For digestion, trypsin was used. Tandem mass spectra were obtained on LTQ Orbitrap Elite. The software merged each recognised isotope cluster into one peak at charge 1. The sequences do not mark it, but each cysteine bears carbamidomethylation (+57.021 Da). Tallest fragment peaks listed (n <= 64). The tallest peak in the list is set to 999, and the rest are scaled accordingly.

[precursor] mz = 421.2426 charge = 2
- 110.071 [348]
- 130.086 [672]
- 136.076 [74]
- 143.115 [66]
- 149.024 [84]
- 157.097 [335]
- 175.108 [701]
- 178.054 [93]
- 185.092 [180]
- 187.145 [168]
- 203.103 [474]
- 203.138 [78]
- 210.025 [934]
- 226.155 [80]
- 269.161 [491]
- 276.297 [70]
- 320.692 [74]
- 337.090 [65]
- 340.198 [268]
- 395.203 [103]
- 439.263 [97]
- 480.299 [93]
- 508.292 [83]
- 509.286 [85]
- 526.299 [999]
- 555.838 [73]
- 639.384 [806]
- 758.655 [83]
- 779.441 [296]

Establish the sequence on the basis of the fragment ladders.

Taking the precursor at m/z 421.2426 with its charge of 2+, we get a neutral mass of 840.471 Da.

y series, C-terminal end first, starting from the mass of water plus a proton (19.018):
y2 269.161: +250.143 = a gap that could be H + L/I
y3 340.198: +71.037 = A
y4 439.263: +99.065 = V
y5 526.299: +87.036 = S
y6 639.384: +113.085 = L/I
Step from the final y ion to the whole peptide (MH+): 202.09 = a gap that could be A + M, or T + T

Putting the steps together: [202.09]LSVA[250.143]. This is not a full sequence. Read L as L or I.

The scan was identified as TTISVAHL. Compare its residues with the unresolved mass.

202.09 Da is TT, whose residues add up to 202.095.
250.143 Da is HL, whose residues add up to 250.143.
Calculated mass 840.471 Da; observed 840.471 Da.

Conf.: 0.99
Fragment ions: 110.071 is immonium H; 175.108 is a2+; 185.092 is b2-H2O+; 203.103 is b2+; 269.161 is y2+; 340.198 is y3+; 395.203 is internal SVAH; 439.263 is y4+; 508.292 is y5-H2O+; 526.299 is y5+; 639.384 is y6+